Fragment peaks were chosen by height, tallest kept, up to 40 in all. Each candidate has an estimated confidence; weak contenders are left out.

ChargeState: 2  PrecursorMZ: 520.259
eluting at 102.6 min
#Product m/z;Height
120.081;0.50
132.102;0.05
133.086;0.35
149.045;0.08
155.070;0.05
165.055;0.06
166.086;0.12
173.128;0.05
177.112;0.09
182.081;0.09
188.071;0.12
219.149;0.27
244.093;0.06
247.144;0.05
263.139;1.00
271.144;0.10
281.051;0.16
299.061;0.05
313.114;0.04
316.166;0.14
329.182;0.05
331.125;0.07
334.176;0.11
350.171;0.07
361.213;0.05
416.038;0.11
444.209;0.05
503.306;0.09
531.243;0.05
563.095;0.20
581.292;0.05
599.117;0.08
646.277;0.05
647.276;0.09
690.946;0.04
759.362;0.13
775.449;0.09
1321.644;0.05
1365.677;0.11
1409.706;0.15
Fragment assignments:
- 166.086: y1 +F
- 263.139: y2 +P
- 350.171: y3 +S
- 247.144: b2 +VF
- 334.176: b3 +S
- 316.166: b3-H2O
- 759.362: b7-H2O
- 219.149: a2
- 244.093: int(QD)
- 313.114: int(QDS-H2O)
- 329.182: int(SIQ)
- 331.125: int(QDS)
- 444.209: int(SIQD)
- 120.081: imm(F)
Best candidate: VFSIQDSPF
Confidence: 99%
PTMs: none
Explained intensity: 52%
Bond coverage: 5 of 8
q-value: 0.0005
Protein match: Proline and serine-rich protein 3 (PROSER3, Q2NL68)
Species: Homo sapiens
Measured neutral mass: 1038.503 Da
Residues whose order the peaks leave open: V1-F2, I4-D6

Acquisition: The sample was taken from Homo sapiens. The sample: material: primary tumor tissue (sigmoid colon); clinical group: colon adenocarcinoma; extract: HLA class I peptides (W6/32 immunoprecipitation). No digest: the peptides were measured without adding a protease. What were the spectra measured on? Orbitrap Ascend.